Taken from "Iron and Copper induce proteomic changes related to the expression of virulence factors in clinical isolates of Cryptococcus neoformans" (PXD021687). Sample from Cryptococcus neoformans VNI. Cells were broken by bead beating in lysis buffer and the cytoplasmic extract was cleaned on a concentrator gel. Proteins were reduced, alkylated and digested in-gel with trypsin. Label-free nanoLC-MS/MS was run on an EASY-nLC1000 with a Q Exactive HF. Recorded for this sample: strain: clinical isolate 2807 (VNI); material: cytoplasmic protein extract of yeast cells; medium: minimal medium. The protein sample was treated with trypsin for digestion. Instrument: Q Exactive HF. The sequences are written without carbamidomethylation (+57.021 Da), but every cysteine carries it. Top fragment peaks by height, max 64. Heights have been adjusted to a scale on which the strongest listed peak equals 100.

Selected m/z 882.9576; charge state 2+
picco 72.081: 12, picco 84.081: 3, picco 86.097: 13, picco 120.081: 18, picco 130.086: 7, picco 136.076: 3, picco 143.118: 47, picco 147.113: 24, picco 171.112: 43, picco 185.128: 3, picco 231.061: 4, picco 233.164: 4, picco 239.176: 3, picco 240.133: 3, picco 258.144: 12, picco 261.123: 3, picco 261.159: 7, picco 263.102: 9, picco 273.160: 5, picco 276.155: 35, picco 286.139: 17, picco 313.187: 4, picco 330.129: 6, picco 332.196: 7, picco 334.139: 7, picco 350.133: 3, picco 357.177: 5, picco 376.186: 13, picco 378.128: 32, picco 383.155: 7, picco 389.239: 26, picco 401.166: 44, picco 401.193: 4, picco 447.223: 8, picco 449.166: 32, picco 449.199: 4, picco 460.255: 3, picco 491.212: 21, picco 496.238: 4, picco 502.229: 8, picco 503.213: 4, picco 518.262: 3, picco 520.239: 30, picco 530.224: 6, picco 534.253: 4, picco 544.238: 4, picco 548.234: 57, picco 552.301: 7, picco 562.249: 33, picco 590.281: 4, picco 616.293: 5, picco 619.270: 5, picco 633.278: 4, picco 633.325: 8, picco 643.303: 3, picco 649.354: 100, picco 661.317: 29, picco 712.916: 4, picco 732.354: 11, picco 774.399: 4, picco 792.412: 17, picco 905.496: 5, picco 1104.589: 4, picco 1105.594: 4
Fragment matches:
ion	m/z
y1	147.113
y2	276.155
y3	389.239
y4	552.301
y5	649.354
y6	792.412
y7	905.496
y9	1104.589
b2	171.112
b3	286.139
b4	401.166
b5	548.234
b6	661.317
b7	732.354
y1-NH3	130.086
y6-H2O	774.399
b4-H2O	383.155
b5-H2O	530.224
b6-H2O	643.303
a2	143.118
a3	258.144
a5	520.239
a6	633.325
int IA	185.128
int DD	231.061
int FI-CO	233.164
int PY	261.123
int FI	261.159
int DF	263.102
int IAQ	313.187
int VDD	330.129
int FIA	332.196
int DFI	376.186
int DDF	378.128
int DFIA	447.223
int FIAQ	460.255
int DDFI	491.212
immonium V	72.081
immonium K-NH3	84.081
immonium L/I	86.097
immonium F	120.081
immonium Y	136.076
y9 M+1	1105.594
Call: AVDDFIAQLE[+14.0157]PYLEK (confidence 90%)
Molecular formula: C82H125N17O26
Share of listed intensity explained: 83%
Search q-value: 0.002
Precursor neutral mass: 1763.901 Da
Order not shown by the fragments: A1-V2